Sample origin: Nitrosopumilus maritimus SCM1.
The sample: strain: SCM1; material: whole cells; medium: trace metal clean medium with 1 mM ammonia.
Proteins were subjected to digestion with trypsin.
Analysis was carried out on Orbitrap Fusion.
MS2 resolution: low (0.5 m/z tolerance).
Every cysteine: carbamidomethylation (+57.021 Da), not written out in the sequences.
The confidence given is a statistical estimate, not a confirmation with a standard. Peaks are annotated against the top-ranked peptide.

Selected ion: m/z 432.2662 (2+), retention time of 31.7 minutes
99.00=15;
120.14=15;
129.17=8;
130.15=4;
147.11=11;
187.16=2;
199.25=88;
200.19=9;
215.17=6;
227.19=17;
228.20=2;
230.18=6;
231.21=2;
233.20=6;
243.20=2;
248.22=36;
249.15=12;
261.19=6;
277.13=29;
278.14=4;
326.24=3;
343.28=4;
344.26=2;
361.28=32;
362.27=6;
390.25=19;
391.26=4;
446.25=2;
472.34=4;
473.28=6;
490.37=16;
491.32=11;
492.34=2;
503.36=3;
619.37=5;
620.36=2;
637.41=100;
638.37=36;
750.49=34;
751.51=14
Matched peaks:
immonium F 120.14
y1-18 129.17
y1 147.11
a2 199.25
b2 227.19
y2-18 230.18
y2 248.22
y3-18 343.28
y3 361.28
y3+i 362.27
y4-18 472.34
y4-17 473.28
y4 490.37
b4 503.36
y5-18 619.37
y5 637.41
y5+i 638.37
y6 750.49
y6+i 751.51
Best hit: LLFELTK (prob. 99%)
Modifications: none
Theoretical neutral mass: 862.5164 Da
Error: +1.7 ppm
Cleavages seen: 6 of 6
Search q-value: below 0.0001
From protein: Transcriptional regulator, AsnC family (Nmar_0383, A9A580)
Protein positions: 3-9
Taxon: Nitrosopumilus maritimus
Order not shown by the fragments: none